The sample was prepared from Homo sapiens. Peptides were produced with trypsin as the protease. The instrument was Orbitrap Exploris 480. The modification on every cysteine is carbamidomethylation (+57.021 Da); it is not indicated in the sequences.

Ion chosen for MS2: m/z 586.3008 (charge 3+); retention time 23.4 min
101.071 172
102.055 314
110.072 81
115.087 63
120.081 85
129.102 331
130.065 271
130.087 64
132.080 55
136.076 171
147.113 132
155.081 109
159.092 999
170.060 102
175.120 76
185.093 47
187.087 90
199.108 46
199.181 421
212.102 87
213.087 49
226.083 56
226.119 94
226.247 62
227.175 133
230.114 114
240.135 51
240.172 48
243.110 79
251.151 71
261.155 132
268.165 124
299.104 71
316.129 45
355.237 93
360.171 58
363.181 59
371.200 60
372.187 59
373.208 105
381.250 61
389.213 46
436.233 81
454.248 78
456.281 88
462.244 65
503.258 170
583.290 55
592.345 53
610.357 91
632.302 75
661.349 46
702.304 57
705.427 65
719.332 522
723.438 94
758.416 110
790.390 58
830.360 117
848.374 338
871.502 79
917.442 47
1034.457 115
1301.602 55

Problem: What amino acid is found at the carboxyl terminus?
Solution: That is lysine (K).

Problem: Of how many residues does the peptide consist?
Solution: Number of residues: 15.

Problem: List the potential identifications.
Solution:
- IIQTPGLWESENQNK: 99%

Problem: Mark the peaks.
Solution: imm. Q = 101.071 | imm. E = 102.055 | y1-H2O = 129.102 | y1-NH3 = 130.087 | y1 = 147.113 | PG internal = 155.081 | imm. W = 159.092 | TP internal = 199.108 | a2 = 199.181 | QT-H2O internal = 212.102 | b2 = 227.175 | QT internal = 230.114 | NQ internal = 243.110 | y2 = 261.155 | PGL internal = 268.165 | WE internal = 316.129 | b3 = 355.237 | y6^2 = 360.171 | y3-NH3 = 372.187 | y3 = 389.213 | PGLW internal = 454.248 | b4 = 456.281 | y4 = 503.258 | PGLWE internal = 583.290 | b6-H2O = 592.345 | b6 = 610.357 | y5 = 632.302 | y6-NH3 = 702.304 | b7-H2O = 705.427 | y6 = 719.332 | b7 = 723.438 | y7-H2O = 830.360 | y7 = 848.374 | y8 = 1034.457 | y11 = 1301.602

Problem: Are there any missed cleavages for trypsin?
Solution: None present.

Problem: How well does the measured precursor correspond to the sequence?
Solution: The error is +0.8 ppm, given a calculated m/z of 586.3003.

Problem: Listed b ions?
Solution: b2, b3, b4, b6 and b7.